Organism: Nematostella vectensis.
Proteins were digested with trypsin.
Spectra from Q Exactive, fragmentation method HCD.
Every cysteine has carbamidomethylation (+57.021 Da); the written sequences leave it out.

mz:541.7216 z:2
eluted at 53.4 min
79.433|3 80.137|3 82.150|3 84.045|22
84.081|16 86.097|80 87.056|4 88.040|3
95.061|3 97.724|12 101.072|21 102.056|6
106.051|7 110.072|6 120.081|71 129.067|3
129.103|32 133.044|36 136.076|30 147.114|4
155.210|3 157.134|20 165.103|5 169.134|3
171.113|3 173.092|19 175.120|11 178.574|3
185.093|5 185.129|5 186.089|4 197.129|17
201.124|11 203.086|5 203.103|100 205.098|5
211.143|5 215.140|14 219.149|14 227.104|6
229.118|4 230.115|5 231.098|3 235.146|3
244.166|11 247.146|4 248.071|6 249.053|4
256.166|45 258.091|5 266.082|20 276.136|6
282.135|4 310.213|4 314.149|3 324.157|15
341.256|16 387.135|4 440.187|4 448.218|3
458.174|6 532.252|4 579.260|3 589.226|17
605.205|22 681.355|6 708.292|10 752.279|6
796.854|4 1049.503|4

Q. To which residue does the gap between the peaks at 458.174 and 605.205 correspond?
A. Difference 147.031, in line with methionine (M) with oxidation (residue mass 147.035).

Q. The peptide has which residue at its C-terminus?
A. That is serine (S).

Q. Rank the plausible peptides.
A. {"CPEAM[+15.9949]FQPS": "99%"}

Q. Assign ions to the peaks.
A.
84.045 E-18 immonium
88.040 y1-18
101.072 Q immonium
102.056 E immonium
106.051 y1
120.081 F immonium
133.044 a1
185.093 y2-18
203.103 y2
258.091 b2
387.135 b3
458.174 b4
605.205 b5
752.279 b6

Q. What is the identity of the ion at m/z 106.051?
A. The ion at m/z 106.051 is y1, corresponding to the last residue (S), charge 1+.